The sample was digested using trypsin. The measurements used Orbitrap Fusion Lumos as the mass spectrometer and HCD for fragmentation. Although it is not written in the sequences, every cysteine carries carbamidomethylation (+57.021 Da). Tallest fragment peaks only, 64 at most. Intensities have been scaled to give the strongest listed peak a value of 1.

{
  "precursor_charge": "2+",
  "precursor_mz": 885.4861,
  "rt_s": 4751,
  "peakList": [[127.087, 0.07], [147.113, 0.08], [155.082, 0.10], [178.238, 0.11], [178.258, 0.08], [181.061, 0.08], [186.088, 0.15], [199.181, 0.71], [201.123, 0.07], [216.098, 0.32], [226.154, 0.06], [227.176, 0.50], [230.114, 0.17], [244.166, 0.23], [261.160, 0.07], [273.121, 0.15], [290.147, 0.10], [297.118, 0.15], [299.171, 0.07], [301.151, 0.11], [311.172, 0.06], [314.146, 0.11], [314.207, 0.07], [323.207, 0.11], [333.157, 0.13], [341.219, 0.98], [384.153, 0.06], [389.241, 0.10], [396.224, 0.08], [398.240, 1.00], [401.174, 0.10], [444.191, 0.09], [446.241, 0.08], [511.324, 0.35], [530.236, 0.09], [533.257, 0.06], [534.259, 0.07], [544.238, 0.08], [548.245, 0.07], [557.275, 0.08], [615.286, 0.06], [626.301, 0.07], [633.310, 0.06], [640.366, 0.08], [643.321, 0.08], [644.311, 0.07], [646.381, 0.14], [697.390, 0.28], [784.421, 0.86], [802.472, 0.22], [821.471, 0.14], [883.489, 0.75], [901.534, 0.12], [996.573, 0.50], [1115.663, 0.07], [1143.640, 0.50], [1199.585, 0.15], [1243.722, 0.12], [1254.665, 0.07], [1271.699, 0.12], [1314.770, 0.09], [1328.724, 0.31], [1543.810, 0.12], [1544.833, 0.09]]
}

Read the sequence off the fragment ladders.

Neutral mass 1768.958 Da (precursor m/z 885.4861, 2+).

For the y series, read from the C-terminus and start from water plus a proton (19.018):
y1 147.113: +128.095 = K
y2 244.166: +97.053 = P
y3 341.219: +97.053 = P
y4 398.240: +57.021 = G
y5 511.324: +113.084 = L/I
y6 640.366: +129.042 = E
y7 697.390: +57.024 = G
y8 784.421: +87.031 = S
y9 883.489: +99.068 = V
y10 996.573: +113.084 = L/I
y11 1143.640: +147.067 = F
y12 1271.699: +128.059 = Q
y13 1328.724: +57.025 = G
y15 1543.810: +215.086 = a gap that could be N + T, or Q + S
What is left from the last y ion to MH+: 226.15 = a gap consistent with L/I + L/I

b ladder from the N-terminus, baseline proton = 1.007:
b2 227.176: +226.169 = a gap consistent with L/I + L/I
b3 314.207: +87.031 = S

Given the precursor mass, the b ion at 314.207 and the y ion at 1328.724 break bonds that are 128.04 apart: Q

Together the steps give {226.169}SQGQFLVSGELGPPK, with each open stretch written as its mass. Read L as L or I.

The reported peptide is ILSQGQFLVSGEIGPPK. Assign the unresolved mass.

226.169 = IL (calculated 226.168)
The peptide's calculated mass is 1768.972 Da.

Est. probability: 90%
Assigned peaks: y1 (147.113) | y2 (244.166) | y3 (341.219) | y4 (398.240) | y5 (511.324) | y6 (640.366) | y7 (697.390) | y8 (784.421) | y9 (883.489) | y10 (996.573) | y11 (1143.640) | y12 (1271.699) | y13 (1328.724) | y15 (1543.810) | b2 (227.176) | b3 (314.207) | y2-18 (226.154) | y3-18 (323.207) | y12-17 (1254.665) | a2 (199.181) | internal GP-28 (127.087) | internal GP (155.082) | internal QG (186.088) | internal LS (201.123) | internal SQ (216.098) | internal FL (261.160) | internal SQG (273.121) | internal QGQ (314.146) | internal GQF (333.157) | internal GQFL (446.241)